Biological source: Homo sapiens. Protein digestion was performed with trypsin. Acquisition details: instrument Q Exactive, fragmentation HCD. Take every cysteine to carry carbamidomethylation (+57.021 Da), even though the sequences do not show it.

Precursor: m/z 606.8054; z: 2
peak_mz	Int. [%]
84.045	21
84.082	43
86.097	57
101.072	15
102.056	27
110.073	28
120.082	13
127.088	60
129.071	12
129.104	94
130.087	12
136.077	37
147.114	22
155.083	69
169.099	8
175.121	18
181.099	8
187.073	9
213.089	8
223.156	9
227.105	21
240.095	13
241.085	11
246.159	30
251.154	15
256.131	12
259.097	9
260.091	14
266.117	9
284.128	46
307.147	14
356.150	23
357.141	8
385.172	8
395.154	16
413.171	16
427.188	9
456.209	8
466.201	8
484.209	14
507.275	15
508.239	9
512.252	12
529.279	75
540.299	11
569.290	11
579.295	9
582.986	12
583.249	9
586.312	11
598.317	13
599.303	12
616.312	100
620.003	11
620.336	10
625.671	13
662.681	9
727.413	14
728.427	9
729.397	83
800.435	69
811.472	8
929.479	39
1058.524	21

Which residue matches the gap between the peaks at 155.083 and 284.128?
The two peaks differ by 129.045; this matches glutamate (E), residue mass 129.043.

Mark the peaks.
ion	m/z
y1	175.12
y2	246.16
y5	529.28
y6	616.31
y7	729.40
y8	800.44
y9	929.48
y10	1058.52
b2	155.08
b3	284.13
b4	413.17
b5	484.21
y5-NH3	512.25
y11-H2O²⁺	569.29
b3-H2O	266.12
b5-H2O	466.20
a2	127.09
a3	256.13
internal GE	187.07
internal PE	227.11
internal EE-H2O	241.09
internal EE	259.10
internal PEE	356.15
internal PEEA	427.19
E-H2O immonium	84.05
L/I immonium	86.10
E immonium	102.06

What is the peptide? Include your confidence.
GPEEALSPGEAR, 99%

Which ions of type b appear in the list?
b2, b3, b4 and b5.

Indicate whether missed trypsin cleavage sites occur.
None were missed.

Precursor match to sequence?
The calculated m/z comes out at 606.7964, for an error of +14.8 ppm.

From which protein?
Multifunctional procollagen lysine hydroxylase and glycosyltransferase LH3 (PLOD3, O60568), residues 361 to 372.